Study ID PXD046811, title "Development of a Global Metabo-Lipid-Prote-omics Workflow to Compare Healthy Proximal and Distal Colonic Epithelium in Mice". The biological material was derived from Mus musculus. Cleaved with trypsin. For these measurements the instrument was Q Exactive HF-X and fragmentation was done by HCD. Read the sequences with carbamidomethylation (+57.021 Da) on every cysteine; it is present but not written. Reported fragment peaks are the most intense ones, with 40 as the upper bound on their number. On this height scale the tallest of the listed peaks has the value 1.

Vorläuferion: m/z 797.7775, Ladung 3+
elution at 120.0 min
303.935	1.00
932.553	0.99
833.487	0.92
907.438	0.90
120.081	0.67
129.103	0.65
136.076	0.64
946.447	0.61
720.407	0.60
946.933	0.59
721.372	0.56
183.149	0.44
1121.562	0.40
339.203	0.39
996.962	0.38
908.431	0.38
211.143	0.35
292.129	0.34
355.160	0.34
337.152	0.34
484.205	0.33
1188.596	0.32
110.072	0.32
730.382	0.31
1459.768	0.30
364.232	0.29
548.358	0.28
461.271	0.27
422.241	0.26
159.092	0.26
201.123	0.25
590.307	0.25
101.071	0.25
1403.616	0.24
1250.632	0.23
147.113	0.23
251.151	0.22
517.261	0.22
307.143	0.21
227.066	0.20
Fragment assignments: 147.113 y(1) | 461.271 y(4) | 590.307 y(5) | 907.438 y(7) | 1121.562 y(9) | 1459.768 y(12) | 730.382 y(12)++ | 251.151 b(2) | 364.232 b(3) | 548.358 b(5) | 720.407 b(7) | 833.487 b(8) | 932.553 b(9) | 129.103 y(1)-H2O | 721.372 y(12)-H2O++ | 183.149 PL-CO internal | 201.123 TV internal | 211.143 PL internal | 339.203 PLQ internal | 101.071 immonium Q | 110.072 immonium H | 159.092 immonium W
Leading candidate: LHLAIGDIVPLQTLWMENTVK (confident, 99%)
Mods: none | Chemical formula: C110H179N27O30S | Mass error: +3.1 ppm | Matched intensity: 56% | Cleavages seen: 11 of 20 | Species: Mus musculus